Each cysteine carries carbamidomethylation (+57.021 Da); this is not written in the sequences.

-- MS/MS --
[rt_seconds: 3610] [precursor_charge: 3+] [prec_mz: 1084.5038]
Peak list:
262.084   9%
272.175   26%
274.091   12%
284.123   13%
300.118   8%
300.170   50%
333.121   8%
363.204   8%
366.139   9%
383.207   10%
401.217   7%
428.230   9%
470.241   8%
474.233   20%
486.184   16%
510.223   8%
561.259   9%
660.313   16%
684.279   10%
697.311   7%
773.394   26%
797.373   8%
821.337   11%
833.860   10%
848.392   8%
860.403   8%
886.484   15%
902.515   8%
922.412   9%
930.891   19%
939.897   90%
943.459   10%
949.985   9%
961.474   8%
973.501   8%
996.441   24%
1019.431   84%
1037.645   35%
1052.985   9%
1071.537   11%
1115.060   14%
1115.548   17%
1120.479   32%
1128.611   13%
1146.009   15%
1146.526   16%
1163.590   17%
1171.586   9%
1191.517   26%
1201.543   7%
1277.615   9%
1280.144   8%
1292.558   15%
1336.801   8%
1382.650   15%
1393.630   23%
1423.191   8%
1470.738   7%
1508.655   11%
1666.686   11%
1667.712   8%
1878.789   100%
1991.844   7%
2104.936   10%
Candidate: LWTSPTFQWLIPDSADTTATPTHCAYDR
Estimated confidence: confident
Theoretical neutral mass: 3250.5030 Da
Mass error: -4.1 ppm
Organism: Homo sapiens
Measured neutral mass: 3250.490 Da
Explained peaks:
| m/z | ion |
|---|---|
| 272.18 | a2 |
| 300.12 | PDS internal |
| 300.17 | b2 |
| 383.21 | b3-H2O |
| 401.22 | b3 |
| 428.23 | QWL internal |
| 470.24 | b4-H2O |
| 474.23 | PTFQ internal |
| 486.18 | PDSAD internal |
| 510.22 | y8 2+ |
| 660.31 | PTFQW internal |
| 684.28 | y5 |
| 697.31 | y12 2+ |
| 773.39 | PTFQWL internal |
| 821.34 | y6 |
| 833.86 | y15 2+ |
| 930.89 | y17-H2O 2+ |
| 939.90 | y17 2+ |
| 943.46 | b8-H2O |
| 961.47 | b8 |
| 996.44 | y18 2+ |
| 1019.43 | y8 |
| 1052.99 | y19 2+ |
| 1120.48 | y9 |
| 1146.01 | y20 2+ |
| 1191.52 | y10 |
| 1201.54 | y21-NH3 2+ |
| 1292.56 | y11 |
| 1382.65 | y24 2+ |
| 1393.63 | y12 |
| 1508.66 | y13 |
| 1666.69 | y15 |
| 1878.79 | y17 |
| 1991.84 | y18 |
| 2104.94 | y19 |

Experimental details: The sample analysed here came from Homo sapiens. Proteolytic enzyme: trypsin. Data were collected with HCD fragmentation on Q Exactive.